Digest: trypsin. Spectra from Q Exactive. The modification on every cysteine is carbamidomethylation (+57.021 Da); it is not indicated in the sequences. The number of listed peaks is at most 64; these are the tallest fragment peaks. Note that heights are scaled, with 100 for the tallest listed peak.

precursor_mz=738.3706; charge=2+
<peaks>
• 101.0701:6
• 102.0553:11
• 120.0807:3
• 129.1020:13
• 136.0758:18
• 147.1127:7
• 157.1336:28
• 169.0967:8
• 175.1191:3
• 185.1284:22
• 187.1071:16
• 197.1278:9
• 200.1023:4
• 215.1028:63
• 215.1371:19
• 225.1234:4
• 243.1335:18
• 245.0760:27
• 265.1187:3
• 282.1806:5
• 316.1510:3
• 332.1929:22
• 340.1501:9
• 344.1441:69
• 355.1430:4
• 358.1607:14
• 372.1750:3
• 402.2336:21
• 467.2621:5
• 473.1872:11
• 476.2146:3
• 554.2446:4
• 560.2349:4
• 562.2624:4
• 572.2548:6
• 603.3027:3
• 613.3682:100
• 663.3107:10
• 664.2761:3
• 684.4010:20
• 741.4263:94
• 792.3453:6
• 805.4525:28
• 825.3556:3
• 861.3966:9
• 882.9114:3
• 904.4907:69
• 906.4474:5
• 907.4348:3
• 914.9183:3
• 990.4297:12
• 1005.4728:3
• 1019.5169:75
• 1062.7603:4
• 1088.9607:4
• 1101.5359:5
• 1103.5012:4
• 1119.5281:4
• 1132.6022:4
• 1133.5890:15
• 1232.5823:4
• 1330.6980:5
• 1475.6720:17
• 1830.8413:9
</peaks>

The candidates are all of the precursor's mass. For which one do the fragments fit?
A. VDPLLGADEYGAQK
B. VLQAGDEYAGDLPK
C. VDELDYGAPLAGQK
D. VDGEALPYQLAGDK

C. b and y ions matched: 2 for A, 2 for B, 12 for C and 2 for D.

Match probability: 99%
Peaks accounted for:
101.0701,immonium Q
102.0553,immonium E
129.1020,y1-H2O
136.0758,immonium Y
147.1127,y1
157.1336,int. LA-CO
169.0967,int. AP
185.1284,int. LA
187.1071,a2
215.1028,b2
215.1371,int. EL-CO
225.1234,int. EL-H2O
243.1335,int. EL
245.0760,int. DE
282.1806,int. APL
316.1510,a3
332.1929,y3
340.1501,int. DEL-H2O
344.1441,b3
358.1607,int. DEL
467.2621,int. PLAGQ
473.1872,int. DELD
554.2446,b5-H2O
572.2548,b5
613.3682,y6
684.4010,y7
741.4263,y8
792.3453,b7
904.4907,y9
1019.5169,y10
1132.6022,y11